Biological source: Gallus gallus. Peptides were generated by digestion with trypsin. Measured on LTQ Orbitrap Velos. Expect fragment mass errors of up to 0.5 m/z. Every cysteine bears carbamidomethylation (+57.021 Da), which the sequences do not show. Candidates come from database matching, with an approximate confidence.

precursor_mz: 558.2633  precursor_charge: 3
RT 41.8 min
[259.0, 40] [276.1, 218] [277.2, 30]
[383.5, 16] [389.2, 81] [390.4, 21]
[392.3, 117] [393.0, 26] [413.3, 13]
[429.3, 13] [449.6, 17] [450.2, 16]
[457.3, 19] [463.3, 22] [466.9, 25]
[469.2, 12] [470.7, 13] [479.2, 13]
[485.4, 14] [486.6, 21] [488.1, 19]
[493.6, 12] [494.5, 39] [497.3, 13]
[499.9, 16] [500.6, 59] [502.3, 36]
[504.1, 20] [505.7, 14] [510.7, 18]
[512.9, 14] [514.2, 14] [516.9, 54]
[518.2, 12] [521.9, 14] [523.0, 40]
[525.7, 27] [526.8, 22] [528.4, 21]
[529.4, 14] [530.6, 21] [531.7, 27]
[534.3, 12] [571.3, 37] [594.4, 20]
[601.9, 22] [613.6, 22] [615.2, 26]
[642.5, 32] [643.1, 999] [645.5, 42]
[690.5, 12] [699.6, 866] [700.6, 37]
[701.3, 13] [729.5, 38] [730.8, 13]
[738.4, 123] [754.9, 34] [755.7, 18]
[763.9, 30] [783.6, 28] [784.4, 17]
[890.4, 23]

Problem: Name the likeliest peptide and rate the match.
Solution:
#1 FQLPCEDPDNPGKR (99%)

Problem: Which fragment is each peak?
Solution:
ion	m/z
b2	276.1
b3	389.2
y7^2	392.3
y5	571.3
y11^2	643.1
y12^2	699.6
y7	783.6
y7 isotope	784.4
b7	890.4